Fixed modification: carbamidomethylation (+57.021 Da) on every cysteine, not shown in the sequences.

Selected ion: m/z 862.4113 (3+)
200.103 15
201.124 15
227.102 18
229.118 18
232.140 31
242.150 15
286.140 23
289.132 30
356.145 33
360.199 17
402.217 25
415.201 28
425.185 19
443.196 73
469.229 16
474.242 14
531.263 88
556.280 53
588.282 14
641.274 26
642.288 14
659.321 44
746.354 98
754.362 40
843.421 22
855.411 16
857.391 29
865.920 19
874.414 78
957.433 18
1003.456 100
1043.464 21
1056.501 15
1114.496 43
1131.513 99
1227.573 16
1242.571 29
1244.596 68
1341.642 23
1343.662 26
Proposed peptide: GLDPEELTGMAQVLQEQSQGNQGR
Probability: 0.99
Runners-up: none
Mods: none; Elemental formula: C105H173N33O41S; Share of listed intensity explained: 75%; Bonds covered: 16 of 23; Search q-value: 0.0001; Protein: Anthranilate phosphoribosyltransferase (trpD, P73617); Observed mass: 2584.212 Da
Labelled peaks:
232.140	y2
360.199	y3
474.242	y4
531.263	y5
659.321	y6
746.354	y7
874.414	y8
1003.456	y9
1131.513	y10
1244.596	y11
1343.662	y12
865.920	y16^2
286.140	b3
641.274	b6
754.362	b7
855.411	b8
1043.464	b10
1242.571	b12
1341.642	b13
857.391	y8-NH3
1227.573	y11-NH3
200.103	AQ internal
201.124	LD-CO internal
227.102	PE internal
229.118	LD internal
242.150	LQ internal
356.145	PEE internal
469.229	PEEL internal

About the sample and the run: The sample was sourced from Synechocystis sp. PCC 6803 substr. GT-I. Conditions of this sample: strain: PCC 6803 substrain GT-I; material: cells; medium: BG-11; setting: turbidostat photobioreactor, artificial day-night light regime, 7% CO2. The digesting enzyme was trypsin. Fragmentation: HCD; instrument: Q Exactive HF.